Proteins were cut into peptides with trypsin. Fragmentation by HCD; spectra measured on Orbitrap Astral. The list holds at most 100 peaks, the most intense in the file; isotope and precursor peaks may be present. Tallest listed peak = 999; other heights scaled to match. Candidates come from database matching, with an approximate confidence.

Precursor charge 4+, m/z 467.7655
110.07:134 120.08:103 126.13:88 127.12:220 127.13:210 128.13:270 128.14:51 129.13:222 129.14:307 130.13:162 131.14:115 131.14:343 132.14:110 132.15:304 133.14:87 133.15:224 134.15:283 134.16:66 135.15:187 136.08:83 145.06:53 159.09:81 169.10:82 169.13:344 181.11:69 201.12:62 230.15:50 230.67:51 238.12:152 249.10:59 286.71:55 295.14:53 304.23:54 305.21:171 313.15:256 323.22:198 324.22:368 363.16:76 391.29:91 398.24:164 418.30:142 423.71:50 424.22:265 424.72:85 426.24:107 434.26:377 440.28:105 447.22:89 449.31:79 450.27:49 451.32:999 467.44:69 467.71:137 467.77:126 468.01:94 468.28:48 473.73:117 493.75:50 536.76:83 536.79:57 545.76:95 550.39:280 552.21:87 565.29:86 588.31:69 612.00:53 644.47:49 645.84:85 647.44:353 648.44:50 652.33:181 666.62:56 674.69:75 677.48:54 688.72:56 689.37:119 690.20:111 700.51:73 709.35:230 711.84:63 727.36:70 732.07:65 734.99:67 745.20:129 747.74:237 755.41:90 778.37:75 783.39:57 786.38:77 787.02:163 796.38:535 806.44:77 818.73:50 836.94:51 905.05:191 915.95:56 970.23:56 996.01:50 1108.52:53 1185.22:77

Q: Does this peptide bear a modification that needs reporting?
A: Yes. What should be reported: a TMTpro tag on the N-terminus and a TMTpro tag on K13.

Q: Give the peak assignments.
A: y1 +K(tmtpro) (451.32), y2 +V (550.39), y3 +P (647.44), y3^2 (324.22), b1 +(tmtpro)-E (434.26), b2 +M (565.29), b3 +S (652.33), b4 +G (709.35), b5 +S (796.38), b9 (1108.52), b5-18 (778.37), precursor^4 (467.77), internal GSPA (313.15), intact tag (305.21), reporter ion (126.13), reporter ion (127.12), reporter ion (127.13), reporter ion (128.13), reporter ion (128.14), reporter ion (129.13), reporter ion (129.14), reporter ion (130.13), reporter ion (131.14), reporter ion (131.14), reporter ion (132.14), reporter ion (132.15), reporter ion (133.14), reporter ion (133.15), reporter ion (134.15), reporter ion (134.16), reporter ion (135.15), precursor^4 M+1 (468.01), y3 M+1 (648.44)

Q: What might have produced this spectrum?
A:
* (tmtpro)-EMSGSPASGIPVK(tmtpro) (prob. 0.99)

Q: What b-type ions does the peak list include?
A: b1, b2, b3, b4, b5 and b9.